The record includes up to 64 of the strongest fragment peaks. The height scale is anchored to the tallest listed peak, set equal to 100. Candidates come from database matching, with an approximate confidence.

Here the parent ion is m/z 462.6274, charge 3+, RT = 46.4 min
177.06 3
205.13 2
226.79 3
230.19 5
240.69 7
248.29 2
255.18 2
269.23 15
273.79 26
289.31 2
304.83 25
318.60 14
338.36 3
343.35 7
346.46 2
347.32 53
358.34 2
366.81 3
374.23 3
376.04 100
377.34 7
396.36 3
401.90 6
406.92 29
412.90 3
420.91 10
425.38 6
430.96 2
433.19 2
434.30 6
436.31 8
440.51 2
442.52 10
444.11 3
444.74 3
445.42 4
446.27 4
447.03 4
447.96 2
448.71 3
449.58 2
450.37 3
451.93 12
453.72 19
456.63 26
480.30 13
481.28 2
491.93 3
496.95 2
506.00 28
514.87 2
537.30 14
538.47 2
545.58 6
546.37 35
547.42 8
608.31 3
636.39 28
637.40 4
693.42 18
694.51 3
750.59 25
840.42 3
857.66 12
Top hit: [+229.1629]-IHGVGFK[+42.0106]K[+229.1629]
Est. probability: 99%
Mods: a TMT 6/10/11-plex tag on the N-terminus, acetylation on K7 and a TMT 6/10/11-plex tag on K8
Chemical formula: C60[13C]8H110N14[15N]2O14
Share of listed intensity explained: 69%
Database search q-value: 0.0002
Protein match: Large ribosomal subunit protein eL31 (RPL31, P62899)
Residues: 33-40
Taxon: Homo sapiens
Precursor neutral mass: 1384.860 Da
Residues whose order the peaks leave open: none
Ion assignments:
y2 546.37
y2^2+ 273.79
y4 750.59
y4^2+ 376.04
y5^2+ 425.38
y6^2+ 453.72
b1 343.35
b2 480.30
b2^2+ 240.69
b3 537.30
b3^2+ 269.23
b4 636.39
b4^2+ 318.60
b5^2+ 347.32
b6 840.42
b6^2+ 420.91
b7^2+ 506.00
y3 or b5 693.42
parent-H2O^3+ 456.63
b2 M+1 481.28
b3 M+1 538.47
y2 M+1 547.42
b4 M+1 637.40

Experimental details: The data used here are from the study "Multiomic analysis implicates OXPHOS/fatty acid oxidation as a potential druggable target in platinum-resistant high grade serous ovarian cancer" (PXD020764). The sample was taken from Homo sapiens. The sample: material: cells; health: high grade serous ovarian cancer; extract: acetyl-lysine peptide enrichment (acetylome); multiplexed conditions: cell line pairs (platinum-sensitive and resistant), carboplatin 8 h, 24 h or vehicle, plus bridge channel. The sample was digested using trypsin. MS2 spectra: CID, acquired on Orbitrap Fusion. Low-resolution MS/MS; allow 0.5 m/z on fragment masses.